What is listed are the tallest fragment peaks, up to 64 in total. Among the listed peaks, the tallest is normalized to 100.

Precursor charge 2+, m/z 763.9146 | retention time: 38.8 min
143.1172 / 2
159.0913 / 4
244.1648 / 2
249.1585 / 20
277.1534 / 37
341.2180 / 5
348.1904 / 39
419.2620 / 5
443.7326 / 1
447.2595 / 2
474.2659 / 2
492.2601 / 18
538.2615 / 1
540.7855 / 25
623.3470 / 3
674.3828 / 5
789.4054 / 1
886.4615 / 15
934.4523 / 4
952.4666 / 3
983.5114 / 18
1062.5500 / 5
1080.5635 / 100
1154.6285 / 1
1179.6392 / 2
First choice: YLAVPPPDTVQQAK, firm
Modifications: none
Chemical formula: C70H111N17O21
Monoisotopic mass: 1525.8140 Da
Order not shown by the fragments: Y1-L2, T9-V10, Q11-K14
Assignments:
y10 1080.5635
b3 348.1904
b2 277.1534
y10 2+ 540.7855
a2 249.1585
y9 2+ 492.2601
y9 983.5114
y8 886.4615
a4 419.2620
y6 674.3828
y10-H2O 1062.5500
b6-H2O 623.3470
b4 447.2595
y4 474.2659
y11 1179.6392
y8 2+ 443.7326
y7 789.4054

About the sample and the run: The sample comes from Arabidopsis thaliana. Digested with trypsin.